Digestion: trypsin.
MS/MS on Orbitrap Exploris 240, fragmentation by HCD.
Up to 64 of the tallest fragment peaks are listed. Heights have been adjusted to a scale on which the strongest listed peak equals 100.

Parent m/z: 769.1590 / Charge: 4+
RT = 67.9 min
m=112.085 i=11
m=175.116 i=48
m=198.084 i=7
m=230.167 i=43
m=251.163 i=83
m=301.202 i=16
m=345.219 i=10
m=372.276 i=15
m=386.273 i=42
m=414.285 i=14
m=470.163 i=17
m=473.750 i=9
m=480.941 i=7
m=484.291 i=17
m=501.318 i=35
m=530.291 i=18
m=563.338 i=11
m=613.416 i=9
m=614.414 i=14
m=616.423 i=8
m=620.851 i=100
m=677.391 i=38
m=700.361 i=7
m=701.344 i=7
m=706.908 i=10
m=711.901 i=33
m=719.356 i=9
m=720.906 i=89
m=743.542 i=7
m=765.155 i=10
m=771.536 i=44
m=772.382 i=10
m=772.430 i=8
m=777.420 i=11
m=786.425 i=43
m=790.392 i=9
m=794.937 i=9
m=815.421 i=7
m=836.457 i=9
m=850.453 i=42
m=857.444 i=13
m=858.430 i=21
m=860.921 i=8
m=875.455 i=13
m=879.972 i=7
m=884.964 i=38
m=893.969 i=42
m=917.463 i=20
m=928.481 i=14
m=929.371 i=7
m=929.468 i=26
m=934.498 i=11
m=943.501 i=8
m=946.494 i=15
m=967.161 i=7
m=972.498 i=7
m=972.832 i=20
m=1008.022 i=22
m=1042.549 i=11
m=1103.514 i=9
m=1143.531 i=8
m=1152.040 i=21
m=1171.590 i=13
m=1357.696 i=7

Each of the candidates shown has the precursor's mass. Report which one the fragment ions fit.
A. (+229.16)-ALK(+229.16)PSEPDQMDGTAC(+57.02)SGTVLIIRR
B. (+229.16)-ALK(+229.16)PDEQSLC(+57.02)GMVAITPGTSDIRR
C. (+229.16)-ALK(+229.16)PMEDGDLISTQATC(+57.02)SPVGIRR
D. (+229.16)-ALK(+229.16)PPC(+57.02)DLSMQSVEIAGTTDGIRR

Choice D, (+229.16)-ALK(+229.16)PPC(+57.02)DLSMQSVEIAGTTDGIRR.

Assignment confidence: almost certain, 99%
Matched peaks: imm(R-NH3) = 112.085, y1 = 175.116, cleaved tag = 230.167, y4(2+) = 251.163, b1 = 301.202, b3(2+) = 386.273, b2 = 414.285, int PPC(+57.02)D = 470.163, y9(2+) = 473.750, y4-NH3 = 484.291, y4 = 501.318, y10(2+) = 530.291, b6(2+) = 563.338, b7(2+) = 620.851, b8(2+) = 677.391, y6-NH3 = 700.361, b9-H2O(2+) = 711.901, b9(2+) = 720.906, a3 = 743.542, b3 = 771.536, b10-H2O(2+) = 777.420, b10(2+) = 786.425, b11(2+) = 850.453, y8-H2O = 857.444, y8-NH3 = 858.430, y16(2+) = 860.921, y8 = 875.455, b12-H2O(2+) = 884.964, b12(2+) = 893.969, y17(2+) = 917.463, y9-H2O = 928.481, y9-NH3 = 929.468, b13-H2O(2+) = 934.498, b13(2+) = 943.501, y9 = 946.494, b23(3+) = 967.161, b14(2+) = 1008.022, y10-NH3 = 1042.549, y20(2+) = 1103.514, y21-NH3(2+) = 1143.531, y21(2+) = 1152.040, y11-NH3 = 1171.590, y13-NH3 = 1357.696